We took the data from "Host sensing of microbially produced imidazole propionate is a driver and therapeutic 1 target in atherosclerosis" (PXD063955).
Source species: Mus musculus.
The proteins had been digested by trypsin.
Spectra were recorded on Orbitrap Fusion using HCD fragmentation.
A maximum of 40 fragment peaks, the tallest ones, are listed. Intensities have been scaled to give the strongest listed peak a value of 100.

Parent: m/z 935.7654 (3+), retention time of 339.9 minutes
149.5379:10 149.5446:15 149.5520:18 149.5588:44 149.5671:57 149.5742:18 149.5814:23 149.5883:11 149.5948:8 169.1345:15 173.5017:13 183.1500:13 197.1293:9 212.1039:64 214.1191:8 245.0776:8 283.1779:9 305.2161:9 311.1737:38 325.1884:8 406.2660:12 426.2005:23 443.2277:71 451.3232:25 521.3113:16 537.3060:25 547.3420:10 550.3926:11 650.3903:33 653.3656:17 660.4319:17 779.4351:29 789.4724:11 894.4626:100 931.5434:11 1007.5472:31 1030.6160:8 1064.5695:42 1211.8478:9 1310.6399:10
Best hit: [TMTpro]-TMLEDLGMDDEGDDDPVPLPNVN (confidence 90%)
Modified residues: a TMTpro tag on the N-terminus
Calculated mass: 2804.2693 Da
Mass error: +1.8 ppm
Bonds covered: 10 of 22
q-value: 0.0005
From protein: S-phase kinase-associated protein 1 (Skp1, Q9WTX5)
Protein positions: 29-51
Taxon: Mus musculus
Precursor neutral mass: 2804.274 Da
Residues the ladder does not order: M8-D9, D10-V17, P18-L19, P20-N23
Fragment annotation:
443.2277: y4
653.3656: y6
406.2660: b1
537.3060: b2
650.3903: b3
779.4351: b4
894.4626: b5
1007.5472: b6
1064.5695: b7
1310.6399: b9
214.1191: y2-H2O
426.2005: y4-NH3
169.1345: int(PV-CO)
197.1293: int(PV)
212.1039: int(PN)
245.0776: int(ED)
311.1737: int(PNV)
325.1884: int(LPN)
521.3113: int(PLPNV)
305.2161: cleaved tag